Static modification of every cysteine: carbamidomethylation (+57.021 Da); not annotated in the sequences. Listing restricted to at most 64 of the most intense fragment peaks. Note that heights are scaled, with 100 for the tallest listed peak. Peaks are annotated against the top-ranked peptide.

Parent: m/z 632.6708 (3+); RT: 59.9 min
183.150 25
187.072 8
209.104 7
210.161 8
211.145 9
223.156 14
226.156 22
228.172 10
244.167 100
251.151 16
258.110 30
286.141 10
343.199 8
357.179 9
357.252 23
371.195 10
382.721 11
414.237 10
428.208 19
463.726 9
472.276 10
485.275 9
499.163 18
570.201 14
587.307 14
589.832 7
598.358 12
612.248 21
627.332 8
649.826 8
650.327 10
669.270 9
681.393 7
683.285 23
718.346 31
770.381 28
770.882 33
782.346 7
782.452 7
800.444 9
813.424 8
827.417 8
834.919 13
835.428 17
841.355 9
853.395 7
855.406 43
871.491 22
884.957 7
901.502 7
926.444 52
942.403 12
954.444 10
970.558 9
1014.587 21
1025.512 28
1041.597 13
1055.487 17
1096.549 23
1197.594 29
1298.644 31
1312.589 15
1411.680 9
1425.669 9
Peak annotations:
244.167 y2
357.252 y3
472.276 y4
587.307 y5
718.346 y6
855.406 y7
428.208 y7²⁺
926.444 y8
463.726 y8²⁺
1025.512 y9
1096.549 y10
1197.594 y11
1298.644 y12
649.826 y12²⁺
834.919 y16²⁺
228.172 b2
414.237 b4
485.275 b5
598.358 b6
871.491 b9
970.558 b10
1041.597 b11
589.832 b12²⁺
770.381 b15²⁺
226.156 y2-H2O
210.161 b2-H2O
211.145 b2-NH3
681.393 b7-H2O
187.072 int AD
209.104 int AH
258.110 int ADA
286.141 int VAD
343.199 int TAVA
357.179 int VADA
371.195 int ADAL
499.163 int HMDD
650.327 y12²⁺+i
770.882 b15²⁺+i
835.428 y16²⁺+i
Proposed sequence: KVADALTTAVAHMDDLPK
Chance of being right: 99%
Mods: none
Monoisotopic mass: 1894.9822 Da
Precursor error: +4.4 ppm
Matched intensity: 71%
Protein's organism: Zalophus californianus
Residues whose order the peaks leave open: K1-V2, A3-D4, P17-K18

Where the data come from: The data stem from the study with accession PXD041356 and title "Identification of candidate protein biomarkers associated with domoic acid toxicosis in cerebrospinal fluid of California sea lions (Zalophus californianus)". Material from Zalophus californianus was analysed. Post-mortem CSF (100 µg protein) lysed in SDS/TEAB, reduced with DTT, alkylated with chloroacetamide, S-Trap trypsin digestion, C18 cleanup; nano-LC C18 65 min gradient on Orbitrap Fusion Lumos, positive mode, DDA with HCD. Conditions of this sample: material: cerebrospinal fluid; setting: stranded animals in rehabilitation, collected post-mortem. The peptides result from digestion with trypsin. What were the spectra measured on? Orbitrap Fusion Lumos.